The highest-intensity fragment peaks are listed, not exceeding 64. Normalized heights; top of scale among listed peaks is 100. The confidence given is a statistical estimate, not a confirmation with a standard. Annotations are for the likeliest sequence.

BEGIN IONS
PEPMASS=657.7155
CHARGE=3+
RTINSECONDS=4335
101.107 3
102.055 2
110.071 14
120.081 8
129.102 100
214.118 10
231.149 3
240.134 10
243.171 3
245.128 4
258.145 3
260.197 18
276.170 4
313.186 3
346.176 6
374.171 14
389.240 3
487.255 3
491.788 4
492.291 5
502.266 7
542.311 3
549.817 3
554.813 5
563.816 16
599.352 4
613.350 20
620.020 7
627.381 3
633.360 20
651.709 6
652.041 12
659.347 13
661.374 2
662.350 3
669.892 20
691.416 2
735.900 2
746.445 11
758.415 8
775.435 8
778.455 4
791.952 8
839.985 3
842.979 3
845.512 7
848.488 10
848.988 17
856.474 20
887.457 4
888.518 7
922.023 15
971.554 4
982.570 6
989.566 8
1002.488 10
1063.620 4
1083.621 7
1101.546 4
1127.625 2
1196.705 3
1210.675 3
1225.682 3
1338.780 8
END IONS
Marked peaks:
ion	m/z
b11 2+	613.350
b15 2+	856.474
b12 2+	669.892
y5	633.360
y2	260.197
y15 2+ M+1	848.988
b10 2+	563.816
y16 2+	922.023
imm. H	110.071
int(PFE)	374.171
p-NH3 3+	652.041
y6	746.445
y15 2+	848.488
int(EK-H2O)	240.134
b7	775.435
imm. F	120.081
b14 2+	791.952
b12	1338.780
b9	989.566
y9	1083.621
y7	845.512
b8	888.518
int(PFEK)	502.266
p-H2O 3+	651.709
y8	982.570
b3-NH3	346.176
b10-H2O 2+	554.813
b2	276.170
int(PF)	245.128
b9-H2O	971.554
y8 2+	491.788
int(EK)	258.145
a1	101.107
int(LPFE)	487.255
y2-NH3	243.171
b11	1225.682
y10	1196.705
b6	662.350
y9 2+	542.311
y3	389.240
imm. E	102.055
b12-NH3 2+	661.374
Likeliest peptide: KFSLDALITHVLPFEKI [0.99]
Chemical formula: C95H151N21O24 | Measured neutral mass: 1970.125 Da | Order not fixed by the main ion series: S3-A6, P13-F14, K16-I17

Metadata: Sample: Homo sapiens. Sample conditions: clinical group: histologically normal; time: adult; material: liver; extract: SDS-PAGE gel protein fractionation; method: gel fractionation, LTQ Orbitrap Velos; fraction: 01. The peptide ions were fragmented by HCD.